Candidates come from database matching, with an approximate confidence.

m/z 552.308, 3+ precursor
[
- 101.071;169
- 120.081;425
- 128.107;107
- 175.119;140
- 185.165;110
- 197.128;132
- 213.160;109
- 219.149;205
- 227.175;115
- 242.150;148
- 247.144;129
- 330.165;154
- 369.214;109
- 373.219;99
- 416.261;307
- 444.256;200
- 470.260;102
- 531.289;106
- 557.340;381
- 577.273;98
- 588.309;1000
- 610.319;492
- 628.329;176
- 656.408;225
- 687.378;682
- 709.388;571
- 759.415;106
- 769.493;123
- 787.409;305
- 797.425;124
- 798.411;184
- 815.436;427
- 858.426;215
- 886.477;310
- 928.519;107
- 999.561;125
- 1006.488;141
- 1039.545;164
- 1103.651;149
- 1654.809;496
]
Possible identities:
1) [Acetyl]-IVNTGTVLQVGDGIAR: leaning, 75%
Precursor neutral mass: 1653.902 Da
Identified fragments:
imm Q: 101.071
a1: 128.107
y1: 175.119
int(VL-CO): 185.165
int(VL): 213.160
a2: 227.175
int(LQ): 242.150
b3: 369.214
y4: 416.261
b4: 470.260
y5: 531.289
y6: 588.309
b6-H2O: 610.319
b6: 628.329
y7: 687.378
b7-H2O: 709.388
y8-H2O: 797.425
y8-NH3: 798.411
y8: 815.436
y9: 928.519

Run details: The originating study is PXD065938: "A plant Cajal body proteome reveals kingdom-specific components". Organism: Nicotiana benthamiana. Conditions of this sample: material: leaf nuclear fractions and isolated Cajal bodies; extract: fluorescence-activated sorted nuclei and particles, crosslink reversed; method: label-free, Orbitrap Exploris 480, top20 HCD; pooled peak list. Digestion enzyme: trypsin. Fragment peaks have been charge-reduced to 1+ wherever their charge could be determined.